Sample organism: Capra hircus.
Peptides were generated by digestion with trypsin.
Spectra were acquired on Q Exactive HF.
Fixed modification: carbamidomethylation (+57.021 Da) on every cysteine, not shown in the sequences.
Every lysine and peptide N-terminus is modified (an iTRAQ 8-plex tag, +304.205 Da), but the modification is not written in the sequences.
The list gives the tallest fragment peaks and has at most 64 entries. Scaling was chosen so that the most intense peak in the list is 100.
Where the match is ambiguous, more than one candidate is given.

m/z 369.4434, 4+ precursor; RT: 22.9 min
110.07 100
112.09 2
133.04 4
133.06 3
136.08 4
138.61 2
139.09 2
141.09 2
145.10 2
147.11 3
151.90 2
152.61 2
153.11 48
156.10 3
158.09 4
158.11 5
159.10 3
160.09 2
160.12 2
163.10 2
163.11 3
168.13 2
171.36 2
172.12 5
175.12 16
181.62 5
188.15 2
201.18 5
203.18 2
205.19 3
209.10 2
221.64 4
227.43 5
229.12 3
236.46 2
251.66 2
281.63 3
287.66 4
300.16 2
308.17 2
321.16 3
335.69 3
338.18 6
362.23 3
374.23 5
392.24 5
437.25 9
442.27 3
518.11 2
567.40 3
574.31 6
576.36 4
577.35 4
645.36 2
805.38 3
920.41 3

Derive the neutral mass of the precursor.
1473.744 Da = 4 × (m/z − 1.00728).

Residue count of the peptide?
It has 9 residues.

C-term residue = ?
R, arginine.

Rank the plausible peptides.
HLDCAHVYR
Match probability: 99%

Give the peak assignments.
{"110.07": "imm H", "112.09": "imm R-NH3", "133.04": "imm C(cam)", "136.08": "imm Y", "158.09": "y1-NH3", "175.12": "y1", "209.10": "internal AH", "221.64": "b1^2", "229.12": "internal LD", "287.66": "y4^2", "308.17": "internal AHV", "321.16": "y2-NH3", "335.69": "b3^2", "338.18": "y2", "437.25": "y3", "442.27": "b1", "574.31": "y4", "645.36": "y5", "805.38": "y6", "920.41": "y7"}

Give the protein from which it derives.
NADP-dependent oxidoreductase domain-containing protein (LOC102176340, A0A452EZ39), residues 48 to 56.

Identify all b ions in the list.
b1 and b3.